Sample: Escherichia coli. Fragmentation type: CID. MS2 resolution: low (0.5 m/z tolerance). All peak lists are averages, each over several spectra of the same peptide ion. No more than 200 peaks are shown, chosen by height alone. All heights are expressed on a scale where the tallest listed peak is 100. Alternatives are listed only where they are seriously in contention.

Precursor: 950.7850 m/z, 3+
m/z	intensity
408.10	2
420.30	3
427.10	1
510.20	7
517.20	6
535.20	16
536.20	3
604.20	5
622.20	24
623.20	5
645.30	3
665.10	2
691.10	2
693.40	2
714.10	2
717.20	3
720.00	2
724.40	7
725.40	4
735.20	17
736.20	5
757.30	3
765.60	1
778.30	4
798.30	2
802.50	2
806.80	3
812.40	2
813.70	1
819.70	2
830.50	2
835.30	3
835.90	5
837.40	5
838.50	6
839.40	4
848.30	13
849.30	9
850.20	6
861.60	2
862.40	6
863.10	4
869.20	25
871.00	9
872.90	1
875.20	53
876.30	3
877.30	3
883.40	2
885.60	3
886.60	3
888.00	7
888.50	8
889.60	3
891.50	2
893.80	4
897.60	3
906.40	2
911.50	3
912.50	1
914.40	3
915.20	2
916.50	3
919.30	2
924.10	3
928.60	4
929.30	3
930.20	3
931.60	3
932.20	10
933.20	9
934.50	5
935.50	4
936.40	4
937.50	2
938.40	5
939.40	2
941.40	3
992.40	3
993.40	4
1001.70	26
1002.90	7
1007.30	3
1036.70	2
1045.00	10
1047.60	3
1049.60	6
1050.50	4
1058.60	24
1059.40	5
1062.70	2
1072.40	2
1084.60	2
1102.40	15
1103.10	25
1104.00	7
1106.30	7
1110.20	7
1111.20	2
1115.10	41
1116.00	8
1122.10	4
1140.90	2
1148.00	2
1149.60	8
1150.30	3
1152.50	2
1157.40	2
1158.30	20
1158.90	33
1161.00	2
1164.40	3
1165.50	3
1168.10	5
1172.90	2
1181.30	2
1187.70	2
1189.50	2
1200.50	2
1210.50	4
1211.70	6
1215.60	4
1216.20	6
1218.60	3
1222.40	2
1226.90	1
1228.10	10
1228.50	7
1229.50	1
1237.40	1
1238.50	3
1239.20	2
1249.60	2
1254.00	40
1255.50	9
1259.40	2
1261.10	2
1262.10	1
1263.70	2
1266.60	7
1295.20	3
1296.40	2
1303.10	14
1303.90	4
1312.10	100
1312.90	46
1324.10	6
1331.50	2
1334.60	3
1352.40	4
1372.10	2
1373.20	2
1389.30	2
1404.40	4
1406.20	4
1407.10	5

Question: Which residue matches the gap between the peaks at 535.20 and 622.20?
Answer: The step is 87.00; serine (S) has residue mass 87.03 and matches it.

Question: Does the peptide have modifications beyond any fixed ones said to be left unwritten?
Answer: No.

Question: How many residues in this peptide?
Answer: 27 residues long.

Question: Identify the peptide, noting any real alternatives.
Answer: NLPAPDAGTHWTYMGGAYVLISDTDGK, very strong

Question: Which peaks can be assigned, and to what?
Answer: 535.20: y(5)+; 622.20: y(6)+; 735.20: y(7)+; 848.30: y(8)+; 1238.50: y(12)+; 1228.10: y(23)++; 1312.10: y(25)++; 875.20: y(25)+++; 871.00: b(17)++; 1001.70: b(19)++; 1058.60: b(20)++; 1115.10: b(21)++; 1158.90: b(22)++; 1303.10: y(25)-H2O++; 869.20: y(25)-H2O+++; 1149.60: b(22)-H2O++; 536.20: y(5)+ 13C; 623.20: y(6)+ 13C; 849.30: y(8)+ 13C

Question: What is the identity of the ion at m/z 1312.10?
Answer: The peak at m/z 1312.10 belongs to y(25)++, i.e. the last 25 residues (PAPDAGTHWTYMGGAYVLISDTDGK), charge 2+.

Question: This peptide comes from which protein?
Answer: Nickel/cobalt homeostasis protein RcnB (rcnB, P64534), residues 73 to 99.

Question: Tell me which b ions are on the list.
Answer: b17, b19, b20, b21 and b22.